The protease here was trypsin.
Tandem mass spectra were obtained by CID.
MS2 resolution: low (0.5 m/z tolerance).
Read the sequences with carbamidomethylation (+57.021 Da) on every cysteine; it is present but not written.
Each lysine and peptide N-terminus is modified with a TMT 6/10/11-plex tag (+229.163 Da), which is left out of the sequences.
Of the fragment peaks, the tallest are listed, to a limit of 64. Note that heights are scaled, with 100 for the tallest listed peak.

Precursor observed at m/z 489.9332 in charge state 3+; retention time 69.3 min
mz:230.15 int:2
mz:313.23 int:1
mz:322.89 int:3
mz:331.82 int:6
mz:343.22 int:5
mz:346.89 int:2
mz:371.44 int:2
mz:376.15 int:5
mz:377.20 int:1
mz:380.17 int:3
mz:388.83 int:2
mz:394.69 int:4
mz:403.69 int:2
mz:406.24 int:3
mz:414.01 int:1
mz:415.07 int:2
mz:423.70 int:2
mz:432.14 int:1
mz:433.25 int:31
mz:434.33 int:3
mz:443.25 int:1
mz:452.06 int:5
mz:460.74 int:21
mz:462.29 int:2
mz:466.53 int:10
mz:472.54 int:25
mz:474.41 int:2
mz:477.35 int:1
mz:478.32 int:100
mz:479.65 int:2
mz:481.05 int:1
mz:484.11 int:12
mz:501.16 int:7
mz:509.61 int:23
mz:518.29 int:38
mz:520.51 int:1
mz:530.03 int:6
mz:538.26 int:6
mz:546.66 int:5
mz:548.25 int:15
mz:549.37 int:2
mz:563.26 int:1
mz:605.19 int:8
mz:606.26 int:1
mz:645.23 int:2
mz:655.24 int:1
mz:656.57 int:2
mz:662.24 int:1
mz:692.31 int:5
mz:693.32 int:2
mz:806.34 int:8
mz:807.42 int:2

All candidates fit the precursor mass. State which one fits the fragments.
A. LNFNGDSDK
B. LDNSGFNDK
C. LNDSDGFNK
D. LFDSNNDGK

D (LFDSNNDGK). The b and y ions that match come to 5 for A, 5 for B, 3 for C and 12 for D.

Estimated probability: 99%
Peak labels: 331.82 y4++ | 343.22 b1+ | 376.15 y1+ | 377.20 y1+ isotope | 394.69 b5-H2O++ | 433.25 y2+ | 434.33 y2+ isotope | 460.74 b6++ | 484.11 prec-H2O+++ | 509.61 b7-H2O++ or b7-NH3++ | 518.29 b7++ | 546.66 b8++ | 548.25 y3+ | 549.37 y3+ isotope | 605.19 b3+ | 606.26 b3+ isotope | 645.23 y4-NH3+ | 692.31 b4+ | 693.32 b4+ isotope | 806.34 b5+ | 807.42 b5+ isotope